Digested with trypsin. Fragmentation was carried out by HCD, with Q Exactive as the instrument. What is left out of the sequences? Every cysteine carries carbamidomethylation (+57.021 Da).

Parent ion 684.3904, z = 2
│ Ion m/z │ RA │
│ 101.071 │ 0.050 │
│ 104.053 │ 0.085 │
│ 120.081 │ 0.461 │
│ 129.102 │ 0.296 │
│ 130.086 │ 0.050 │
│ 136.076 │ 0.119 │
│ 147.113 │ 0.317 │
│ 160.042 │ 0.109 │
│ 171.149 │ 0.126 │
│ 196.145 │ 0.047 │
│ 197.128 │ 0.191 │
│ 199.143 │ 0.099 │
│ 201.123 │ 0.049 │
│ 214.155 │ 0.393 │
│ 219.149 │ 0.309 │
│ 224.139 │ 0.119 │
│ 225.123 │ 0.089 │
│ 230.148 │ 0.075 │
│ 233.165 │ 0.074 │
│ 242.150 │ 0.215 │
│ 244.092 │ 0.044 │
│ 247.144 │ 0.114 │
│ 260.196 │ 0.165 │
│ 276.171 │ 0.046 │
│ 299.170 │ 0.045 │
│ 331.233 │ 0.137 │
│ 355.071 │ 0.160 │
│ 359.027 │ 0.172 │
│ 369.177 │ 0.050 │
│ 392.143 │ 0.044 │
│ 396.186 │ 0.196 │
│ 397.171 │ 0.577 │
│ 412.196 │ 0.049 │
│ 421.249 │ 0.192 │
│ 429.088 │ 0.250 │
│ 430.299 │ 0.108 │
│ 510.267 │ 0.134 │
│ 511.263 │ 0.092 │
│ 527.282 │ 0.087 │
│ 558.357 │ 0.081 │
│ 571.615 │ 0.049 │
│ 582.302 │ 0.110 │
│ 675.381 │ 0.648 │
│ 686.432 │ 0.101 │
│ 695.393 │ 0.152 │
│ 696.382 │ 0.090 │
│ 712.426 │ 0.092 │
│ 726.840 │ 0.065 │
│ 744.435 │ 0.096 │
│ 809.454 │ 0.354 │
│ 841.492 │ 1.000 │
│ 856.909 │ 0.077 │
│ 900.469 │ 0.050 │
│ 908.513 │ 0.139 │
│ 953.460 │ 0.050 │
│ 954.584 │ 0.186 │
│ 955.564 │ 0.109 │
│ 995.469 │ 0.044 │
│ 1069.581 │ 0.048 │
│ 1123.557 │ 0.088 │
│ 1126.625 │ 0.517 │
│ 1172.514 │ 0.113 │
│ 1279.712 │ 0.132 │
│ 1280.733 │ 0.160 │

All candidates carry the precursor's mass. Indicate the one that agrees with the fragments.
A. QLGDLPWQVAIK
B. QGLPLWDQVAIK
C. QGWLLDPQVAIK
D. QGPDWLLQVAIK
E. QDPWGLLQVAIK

A fits best. Tally of matched b and y ions: 13 for A, 7 for B, 5 for C, 5 for D and 6 for E.

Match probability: 99%
Ions assigned: [(147.113, "y1"), (260.196, "y2"), (331.233, "y3"), (430.299, "y4"), (558.357, "y5"), (744.435, "y6"), (841.492, "y7"), (421.249, "y7++"), (954.584, "y8"), (1126.625, "y10"), (242.150, "b2"), (299.170, "b3"), (527.282, "b5"), (129.102, "y1-H2O"), (130.086, "y1-NH3"), (224.139, "b2-H2O"), (225.123, "b2-NH3"), (396.186, "b4-H2O"), (397.171, "b4-NH3"), (101.071, "a1"), (214.155, "a2"), (675.381, "precursor-H2O++"), (412.196, "PWQ internal"), (511.263, "PWQV internal"), (582.302, "PWQVA internal")]